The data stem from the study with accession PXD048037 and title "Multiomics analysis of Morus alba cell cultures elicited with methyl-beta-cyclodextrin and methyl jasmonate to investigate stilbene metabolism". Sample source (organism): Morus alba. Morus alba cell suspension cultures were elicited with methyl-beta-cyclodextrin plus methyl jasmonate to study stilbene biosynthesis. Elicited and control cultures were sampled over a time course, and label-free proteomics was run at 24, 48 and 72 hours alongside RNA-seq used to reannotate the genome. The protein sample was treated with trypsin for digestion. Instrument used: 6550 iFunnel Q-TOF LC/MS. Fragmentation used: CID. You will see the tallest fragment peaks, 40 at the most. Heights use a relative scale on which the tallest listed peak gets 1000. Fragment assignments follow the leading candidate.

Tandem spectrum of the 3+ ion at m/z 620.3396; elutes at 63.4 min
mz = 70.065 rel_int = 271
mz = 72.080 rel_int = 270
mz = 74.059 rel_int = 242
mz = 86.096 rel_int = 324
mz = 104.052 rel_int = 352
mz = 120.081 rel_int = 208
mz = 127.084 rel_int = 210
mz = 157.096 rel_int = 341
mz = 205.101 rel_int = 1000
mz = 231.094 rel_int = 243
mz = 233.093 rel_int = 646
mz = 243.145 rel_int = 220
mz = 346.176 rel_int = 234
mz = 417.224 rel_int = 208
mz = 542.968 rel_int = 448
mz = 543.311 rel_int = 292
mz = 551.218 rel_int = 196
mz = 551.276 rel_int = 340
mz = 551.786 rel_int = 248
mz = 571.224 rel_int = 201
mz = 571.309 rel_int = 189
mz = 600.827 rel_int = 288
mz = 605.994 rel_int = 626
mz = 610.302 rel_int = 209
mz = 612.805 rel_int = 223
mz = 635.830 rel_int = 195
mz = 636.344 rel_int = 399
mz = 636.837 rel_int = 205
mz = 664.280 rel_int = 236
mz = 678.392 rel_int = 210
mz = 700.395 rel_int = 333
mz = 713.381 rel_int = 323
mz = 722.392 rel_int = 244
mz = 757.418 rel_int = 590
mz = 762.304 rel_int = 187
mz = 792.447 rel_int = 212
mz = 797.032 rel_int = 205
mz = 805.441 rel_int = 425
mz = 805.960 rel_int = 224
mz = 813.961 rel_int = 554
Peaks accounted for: [(678.392, "y6"), (600.827, "y11^2"), (636.344, "y12^2"), (757.418, "y14^2"), (813.961, "y15^2"), (233.093, "b2"), (346.176, "b3"), (417.224, "b4"), (713.381, "y13-17^2"), (805.441, "y15-17^2"), (74.059, "a1"), (205.101, "a2"), (243.145, "AK[Carbamyl] internal"), (72.080, "immonium V"), (86.096, "immonium L/I"), (104.052, "immonium M"), (120.081, "immonium F")]
Candidate peptides:
  TMLAK[Carbamyl]AVANHTTAAFIR 35%
Observed mass: 1857.997 Da